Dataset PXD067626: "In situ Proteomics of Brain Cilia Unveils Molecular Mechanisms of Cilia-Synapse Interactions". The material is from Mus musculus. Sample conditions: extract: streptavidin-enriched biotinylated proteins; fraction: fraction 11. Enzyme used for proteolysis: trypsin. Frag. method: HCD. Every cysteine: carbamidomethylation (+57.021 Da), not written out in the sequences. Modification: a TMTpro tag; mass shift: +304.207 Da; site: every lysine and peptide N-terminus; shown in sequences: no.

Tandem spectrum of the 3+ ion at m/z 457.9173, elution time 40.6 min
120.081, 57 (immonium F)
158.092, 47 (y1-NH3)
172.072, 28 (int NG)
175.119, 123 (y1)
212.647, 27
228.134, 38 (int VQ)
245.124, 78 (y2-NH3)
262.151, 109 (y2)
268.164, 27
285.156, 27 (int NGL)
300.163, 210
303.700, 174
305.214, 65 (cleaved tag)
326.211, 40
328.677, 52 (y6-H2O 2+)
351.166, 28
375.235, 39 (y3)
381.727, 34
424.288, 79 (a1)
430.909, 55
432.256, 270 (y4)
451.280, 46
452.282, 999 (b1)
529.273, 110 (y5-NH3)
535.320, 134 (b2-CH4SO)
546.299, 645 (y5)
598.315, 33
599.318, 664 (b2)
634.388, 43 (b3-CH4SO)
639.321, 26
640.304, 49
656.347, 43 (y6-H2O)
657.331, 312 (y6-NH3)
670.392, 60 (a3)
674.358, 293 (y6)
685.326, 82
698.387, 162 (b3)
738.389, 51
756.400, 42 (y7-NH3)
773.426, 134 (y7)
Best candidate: FM(+15.99)VQNGLSR (99%)
Cleavages seen: 8 of 8; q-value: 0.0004; Neutral mass: 1370.730 Da; Specificity: one end was not made by the enzyme; Order taken from the database: none